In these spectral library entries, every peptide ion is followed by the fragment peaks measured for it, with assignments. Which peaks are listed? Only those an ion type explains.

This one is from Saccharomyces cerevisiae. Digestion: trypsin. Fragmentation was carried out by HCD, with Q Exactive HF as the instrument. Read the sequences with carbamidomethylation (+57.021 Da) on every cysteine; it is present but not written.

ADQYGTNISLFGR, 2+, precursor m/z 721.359
101.071 786 Imm-Q
120.081 438 Imm-F
136.076 338 Imm-Y
159.076 162 a2
175.119 220 y1
187.071 271 b2
232.140 210 y2
315.130 433 b3
318.181 109 internal LFG
362.182 612 y3-NH3
379.209 225 y3
492.295 130 y4
579.326 506 y5
619.323 162 y11-H2O++
692.412 174 y6
806.453 281 y7
907.499 238 y8
946.510 139 y9-H2O
964.522 999 y9
1127.583 608 y10
Confidence in the match: firm, 99%

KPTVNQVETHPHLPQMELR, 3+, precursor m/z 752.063
243.134 239 internal EL
288.203 269 y2
348.201 89 internal PHL
560.801 408 y9++
620.320 96 y10-H2O++
679.854 86 y11++
684.855 154 b12++
709.365 197 y18+++
741.396 100 b13++
746.064 114 precursor-H2O+++
746.395 307 precursor-NH3+++
773.398 999 y6
793.910 85 y13++
886.483 312 y7
896.485 86 b8
914.961 193 y15++
964.496 130 y16++
997.530 92 b9
1015.018 202 y17++
1023.542 137 y8
1063.546 259 y18++
1116.585 80 b10-H2O
1120.595 480 y9
1134.591 225 b10
1257.645 112 y10
Confidence in the match: firm, 99%

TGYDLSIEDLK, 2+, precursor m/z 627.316
129.102 90 y1-H2O
130.086 44 y1-NH3
131.082 136 a2
136.076 999 Imm-Y
147.113 110 y1
159.077 211 b2
173.129 72 internal LS-CO
193.097 79 internal GY-CO
201.123 98 internal LS
215.139 27 internal IE-CO
221.092 40 internal GY
229.118 31 internal DL
242.187 22 y2-H2O
243.135 19 internal IE
245.077 18 internal ED
251.103 44 internal YD-CO
260.197 193 y2
279.097 115 internal YD
298.140 27 internal DLS-H2O
304.128 24 b3-H2O
316.151 38 internal DLS
322.141 59 b3
330.168 25 internal SIE
336.119 84 internal GYD
358.159 50 internal IED
375.224 115 y3
419.153 30 b4-H2O
437.166 138 b4
445.192 99 internal SIED
486.254 37 y4-H2O
504.267 133 y4
617.350 110 y5
704.383 341 y6
817.468 201 y7
914.484 22 y8-H2O
932.494 312 y8
1095.557 80 y9
1152.582 57 y10
Confidence in the match: firm, 99%

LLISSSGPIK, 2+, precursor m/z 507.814
129.102 493 y1-H2O
130.087 176 y1-NH3
147.113 355 y1
199.181 999 a2
227.176 480 b2
260.197 101 y2
357.250 111 y3
414.273 175 y4
588.337 157 y6
675.368 704 y7
788.452 869 y8
901.534 108 y9
Confidence in the match: firm, 99%

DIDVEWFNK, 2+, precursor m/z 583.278
102.055 67 Imm-E
120.081 343 Imm-F
129.103 247 y1-H2O
130.087 87 y1-NH3
147.113 153 y1
159.092 207 Imm-W
187.108 136 internal DV-CO
201.124 999 a2
215.103 70 internal DV
229.118 183 b2
244.132 39 y2-NH3
261.156 134 y2
344.145 200 b3
408.225 109 y3
530.224 42 internal DVEW
594.303 88 y4
723.346 83 y5
822.412 39 y6
937.443 131 y7
Confidence in the match: firm, 99%